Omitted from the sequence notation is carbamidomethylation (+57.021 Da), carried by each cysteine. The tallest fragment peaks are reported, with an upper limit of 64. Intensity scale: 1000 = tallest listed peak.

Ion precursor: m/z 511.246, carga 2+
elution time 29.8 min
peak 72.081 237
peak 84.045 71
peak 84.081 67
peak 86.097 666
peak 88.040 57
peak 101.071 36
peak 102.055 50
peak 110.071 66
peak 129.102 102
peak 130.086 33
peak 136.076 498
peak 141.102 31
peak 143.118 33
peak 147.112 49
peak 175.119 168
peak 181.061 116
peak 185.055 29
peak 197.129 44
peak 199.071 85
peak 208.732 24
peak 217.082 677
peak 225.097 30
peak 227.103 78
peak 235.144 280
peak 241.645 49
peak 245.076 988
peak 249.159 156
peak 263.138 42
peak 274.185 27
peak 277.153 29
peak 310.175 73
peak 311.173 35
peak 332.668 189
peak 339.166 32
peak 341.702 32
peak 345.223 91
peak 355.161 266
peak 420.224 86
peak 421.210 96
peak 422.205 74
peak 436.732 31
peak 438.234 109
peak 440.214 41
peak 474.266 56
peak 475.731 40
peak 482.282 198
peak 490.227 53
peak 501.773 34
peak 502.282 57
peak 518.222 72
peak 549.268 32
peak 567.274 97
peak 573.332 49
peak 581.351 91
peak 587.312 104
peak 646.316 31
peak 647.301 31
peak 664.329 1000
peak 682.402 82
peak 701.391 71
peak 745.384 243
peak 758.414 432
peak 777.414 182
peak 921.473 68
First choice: DELPEQYK (99%)
Modified residues: none
Calculated mass: 1020.4764 Da
Matched intensity: 63%
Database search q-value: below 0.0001
Observed mass: 1020.477 Da
Order taken from the database: D1-E2
Interpreted peaks:
84.045	immonium E-18
84.081	immonium K-17
86.097	immonium L/I
88.040	a1
101.071	immonium Q
102.055	immonium E
129.102	y1-18
130.086	y1-17
136.076	immonium Y
147.112	y1
217.082	a2
227.103	int. PE
245.076	b2
310.175	y2
332.668	y5^2
355.161	int. PEQ
420.224	y3-18
421.210	y3-17
438.234	y3
518.222	int. PEQY
549.268	y4-18
567.274	y4
646.316	y5-18
647.301	y5-17
664.329	y5
777.414	y6
Probably mixed in: VYGGAVAVER, charge 2, m/z 510.78; its peaks: y1 175.119, b2 263.138, y4 474.266, y5 573.332, y7 701.391, y8 758.414, y9 921.473

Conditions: Taxon: Amycolatopsis mediterranei S699. The sample: material: cells. Enzyme: trypsin. Measurements were performed with Q Exactive as the instrument.